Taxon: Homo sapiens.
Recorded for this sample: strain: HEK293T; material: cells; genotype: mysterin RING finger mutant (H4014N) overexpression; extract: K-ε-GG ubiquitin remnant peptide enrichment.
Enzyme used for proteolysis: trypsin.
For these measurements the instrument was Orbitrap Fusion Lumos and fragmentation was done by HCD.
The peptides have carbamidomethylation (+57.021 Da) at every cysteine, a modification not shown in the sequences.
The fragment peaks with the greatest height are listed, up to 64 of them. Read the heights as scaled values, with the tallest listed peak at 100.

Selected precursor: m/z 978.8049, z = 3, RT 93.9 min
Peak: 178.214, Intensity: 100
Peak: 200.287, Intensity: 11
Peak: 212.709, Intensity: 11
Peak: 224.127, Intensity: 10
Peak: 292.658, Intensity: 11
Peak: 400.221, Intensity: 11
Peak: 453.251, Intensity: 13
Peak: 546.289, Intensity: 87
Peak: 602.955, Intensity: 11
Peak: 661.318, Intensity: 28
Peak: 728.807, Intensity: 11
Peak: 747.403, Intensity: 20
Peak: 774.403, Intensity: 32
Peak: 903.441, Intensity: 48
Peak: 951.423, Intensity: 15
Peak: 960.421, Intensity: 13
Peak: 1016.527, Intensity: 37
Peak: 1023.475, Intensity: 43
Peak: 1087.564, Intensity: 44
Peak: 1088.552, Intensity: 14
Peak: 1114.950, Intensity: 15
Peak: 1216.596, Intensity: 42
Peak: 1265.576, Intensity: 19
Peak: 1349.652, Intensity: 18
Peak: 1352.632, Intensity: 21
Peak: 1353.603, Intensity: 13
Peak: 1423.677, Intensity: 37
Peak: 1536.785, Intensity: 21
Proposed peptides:
1) LK[GG]MSNWQGAIDSCLEALELDPSNTK (confidence 0.90)
Molecular formula: C124H200N34O44S2; Calculated mass: 2933.3899 Da; Cleavages seen: 7 of 24; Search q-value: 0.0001; From protein: Peptidyl-prolyl cis-trans isomerase D (PPID, Q08752); Organism: Homo sapiens; Order not shown by the fragments: L1-L14, P21-K25
Fragment matches: 546.29 y5, 661.32 y6, 774.40 y7, 903.44 y8, 951.42 b16-NH3++, 1016.53 y9, 1087.56 y10, 1216.60 y11